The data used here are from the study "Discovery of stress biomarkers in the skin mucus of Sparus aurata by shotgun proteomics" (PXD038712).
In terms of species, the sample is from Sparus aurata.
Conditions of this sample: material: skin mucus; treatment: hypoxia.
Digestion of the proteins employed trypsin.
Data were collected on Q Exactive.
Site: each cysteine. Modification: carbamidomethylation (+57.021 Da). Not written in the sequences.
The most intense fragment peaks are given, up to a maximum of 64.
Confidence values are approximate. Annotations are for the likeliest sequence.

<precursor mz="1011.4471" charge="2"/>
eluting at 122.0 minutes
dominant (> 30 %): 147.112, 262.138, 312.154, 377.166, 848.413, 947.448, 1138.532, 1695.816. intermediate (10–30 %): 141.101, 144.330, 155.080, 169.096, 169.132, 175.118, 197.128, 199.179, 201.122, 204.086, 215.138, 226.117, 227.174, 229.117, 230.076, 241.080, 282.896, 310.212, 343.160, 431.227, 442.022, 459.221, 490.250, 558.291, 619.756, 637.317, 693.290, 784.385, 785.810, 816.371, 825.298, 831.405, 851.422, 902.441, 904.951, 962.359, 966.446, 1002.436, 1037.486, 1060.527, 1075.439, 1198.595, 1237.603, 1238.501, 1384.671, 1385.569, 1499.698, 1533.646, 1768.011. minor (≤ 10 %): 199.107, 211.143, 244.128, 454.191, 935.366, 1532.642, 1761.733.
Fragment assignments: y(1) +K = 147.112; y(2) +D = 262.138; y(3) +D = 377.166; y(4) +L = 490.250; y(5) +F = 637.317; y(6) +F = 784.385; y(7) +Y = 947.448; y(8) +I = 1060.527; b(2) +DN = 230.076; b(3) +L = 343.160; b(7) = 825.298; b(8) +H = 962.359; b(9) +I = 1075.439; b(10) +Y = 1238.501; b(10)^2+ = 619.756; b(11) +F = 1385.569; b(11)^2+ = 693.290; b(12) +F = 1532.642; y(2)-H2O = 244.128; precursor-H2O^2+ = 1002.436; b(12) M+1 = 1533.646
Proposed sequence: DNLDDHDHIYFFLDDK (0.99)
Monoisotopic mass: 2020.8803 Da
Error: -0.3 ppm
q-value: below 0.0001
Protein match: Hemopexin (hpxb, A0A671UCQ0)
Neutral mass: 2020.880 Da
Order taken from the database: D1-N2, D4-D7
Likely also present: ITLPVDFVTADKFDENAK, charge 2, m/z 1012.02; its peaks: b(2) = 215.138; y(7) = 851.422; y(8) = 966.446; y(9) = 1037.486; y(10) = 1138.532; y(11) = 1237.603; y(12) = 1384.671; y(13) = 1499.698; y(15) = 1695.816